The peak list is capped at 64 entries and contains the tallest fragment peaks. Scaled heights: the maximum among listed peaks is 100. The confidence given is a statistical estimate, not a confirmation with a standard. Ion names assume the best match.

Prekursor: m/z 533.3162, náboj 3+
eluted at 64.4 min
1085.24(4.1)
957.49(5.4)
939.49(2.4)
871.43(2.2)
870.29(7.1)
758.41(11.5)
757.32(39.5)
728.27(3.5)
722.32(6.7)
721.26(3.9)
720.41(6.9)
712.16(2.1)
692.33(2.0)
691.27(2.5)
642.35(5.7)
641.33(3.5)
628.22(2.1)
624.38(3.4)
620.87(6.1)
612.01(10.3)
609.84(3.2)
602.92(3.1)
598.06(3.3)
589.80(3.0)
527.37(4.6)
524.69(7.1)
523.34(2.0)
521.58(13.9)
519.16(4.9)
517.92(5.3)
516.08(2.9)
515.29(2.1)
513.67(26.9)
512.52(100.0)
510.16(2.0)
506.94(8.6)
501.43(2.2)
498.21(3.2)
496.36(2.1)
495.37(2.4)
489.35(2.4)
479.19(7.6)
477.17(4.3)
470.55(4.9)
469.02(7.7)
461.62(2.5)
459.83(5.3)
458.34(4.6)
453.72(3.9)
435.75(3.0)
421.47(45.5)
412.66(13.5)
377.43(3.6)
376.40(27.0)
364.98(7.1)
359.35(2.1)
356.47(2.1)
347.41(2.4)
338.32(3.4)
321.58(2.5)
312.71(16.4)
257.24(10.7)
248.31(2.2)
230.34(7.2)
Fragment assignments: {"y1": 376.40, "y2++": 257.24, "y3": 641.33, "y4": 728.27, "y5++": 421.47, "b2": 458.34, "b4": 642.35, "b5": 757.32, "b7": 957.49, "b9++": 612.01, "y5-NH3++ or y5-H2O++": 412.66, "y1 isotope": 377.43, "b5 isotope": 758.41}
Plausible peptides:
1) [+229.1629]-EVALDLSQHK[+229.1629], 0.99
Modified residues: a TMT 6/10/11-plex tag on the N-terminus and a TMT 6/10/11-plex tag on K10
Elemental formula: C65[13C]8H122N16[15N]2O21
Precursor mass error: +1.7 ppm
Matched intensity: 35%
Backbone bonds with an ion: 7 of 9
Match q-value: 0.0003
Protein: Sulfhydryl oxidase 1 (QSOX1, O00391)
Location: 202-211
Neutral mass: 1596.927 Da

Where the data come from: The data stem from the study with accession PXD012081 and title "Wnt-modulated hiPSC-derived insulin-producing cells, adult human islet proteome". Species sampled: Homo sapiens. Recorded for this sample: run type: fraction series; material: hiPSC-derived pancreatic endocrine cells and adult pancreatic islets (mixed in TMT pool); extract: basic pH reversed-phase peptide fraction. Digestion protease: trypsin. Acquisition details: instrument Orbitrap Fusion, fragmentation CID. Expect fragment mass errors of up to 0.5 m/z.